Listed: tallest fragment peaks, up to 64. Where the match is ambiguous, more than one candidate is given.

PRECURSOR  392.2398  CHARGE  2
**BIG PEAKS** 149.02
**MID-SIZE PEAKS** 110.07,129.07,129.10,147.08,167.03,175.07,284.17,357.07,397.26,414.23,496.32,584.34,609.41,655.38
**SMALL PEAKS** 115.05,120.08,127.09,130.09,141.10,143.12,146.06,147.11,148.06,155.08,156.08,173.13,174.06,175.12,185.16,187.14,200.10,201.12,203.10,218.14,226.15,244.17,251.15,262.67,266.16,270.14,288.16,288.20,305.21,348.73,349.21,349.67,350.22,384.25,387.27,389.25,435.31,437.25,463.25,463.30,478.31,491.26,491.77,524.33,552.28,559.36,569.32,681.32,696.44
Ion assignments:
147.11 y1
284.17 y2
397.26 y3
496.32 y4
609.41 y5
305.21 y5++
696.44 y6
348.73 y6++
175.07 b2
288.16 b3
129.10 y1-H2O
130.09 y1-NH3
266.16 y2-H2O
478.31 y4-H2O
270.14 b3-H2O
147.08 a2
350.22 internal VLH
463.30 internal IVLH
110.07 Imm-H
Peptide candidates:
- SSIVLHK (0.99)
Mods: none; Precursor mass error: +0.0 ppm; Share of listed intensity explained: 38%; Bond coverage: 6 of 6; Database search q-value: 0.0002; Neutral mass: 782.465 Da; Residues whose order the peaks leave open: none

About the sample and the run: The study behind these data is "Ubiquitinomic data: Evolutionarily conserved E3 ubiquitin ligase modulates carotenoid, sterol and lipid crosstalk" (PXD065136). Species sampled: Phaffia rhodozyma. Digestion enzyme: trypsin. Acquisition details: instrument Q Exactive HF-X, fragmentation HCD.